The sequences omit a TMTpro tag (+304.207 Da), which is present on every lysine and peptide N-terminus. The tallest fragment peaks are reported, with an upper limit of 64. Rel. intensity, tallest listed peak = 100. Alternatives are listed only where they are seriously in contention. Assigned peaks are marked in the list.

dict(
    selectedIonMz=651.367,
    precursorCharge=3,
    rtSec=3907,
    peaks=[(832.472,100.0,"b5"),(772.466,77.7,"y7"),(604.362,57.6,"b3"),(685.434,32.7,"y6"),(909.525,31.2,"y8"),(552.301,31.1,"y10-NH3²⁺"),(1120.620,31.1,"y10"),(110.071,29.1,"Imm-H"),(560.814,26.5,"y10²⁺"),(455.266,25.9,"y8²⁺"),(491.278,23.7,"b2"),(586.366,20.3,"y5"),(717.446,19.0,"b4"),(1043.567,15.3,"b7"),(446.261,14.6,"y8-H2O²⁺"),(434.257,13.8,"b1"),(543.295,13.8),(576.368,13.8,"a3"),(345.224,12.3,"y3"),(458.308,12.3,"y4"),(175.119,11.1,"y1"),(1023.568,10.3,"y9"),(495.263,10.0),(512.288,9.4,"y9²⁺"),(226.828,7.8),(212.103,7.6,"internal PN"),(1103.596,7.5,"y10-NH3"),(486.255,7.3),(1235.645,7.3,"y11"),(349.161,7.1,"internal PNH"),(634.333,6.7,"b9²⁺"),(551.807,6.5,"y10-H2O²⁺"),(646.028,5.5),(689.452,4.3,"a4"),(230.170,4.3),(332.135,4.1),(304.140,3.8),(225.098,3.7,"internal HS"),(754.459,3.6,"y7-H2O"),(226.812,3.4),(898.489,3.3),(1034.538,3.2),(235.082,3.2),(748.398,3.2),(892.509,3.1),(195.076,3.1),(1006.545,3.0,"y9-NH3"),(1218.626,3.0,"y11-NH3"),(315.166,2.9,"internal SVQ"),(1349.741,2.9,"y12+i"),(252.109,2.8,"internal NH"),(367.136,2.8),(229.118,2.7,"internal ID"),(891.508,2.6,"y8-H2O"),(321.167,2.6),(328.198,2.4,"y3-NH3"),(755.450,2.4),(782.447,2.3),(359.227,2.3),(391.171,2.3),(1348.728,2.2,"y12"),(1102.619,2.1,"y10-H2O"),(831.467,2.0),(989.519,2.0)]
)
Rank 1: EGLIDPNHSVQIGIR (almost certain)
Elemental formula: C79[13C]7H143N23[15N]2O26 | Intensity explained: 88% | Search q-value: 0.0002 | Order not shown by the fragments: G13-I14

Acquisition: Proteins were cut into peptides with trypsin. The mass spectrometer used for acquisition was Orbitrap Fusion Lumos.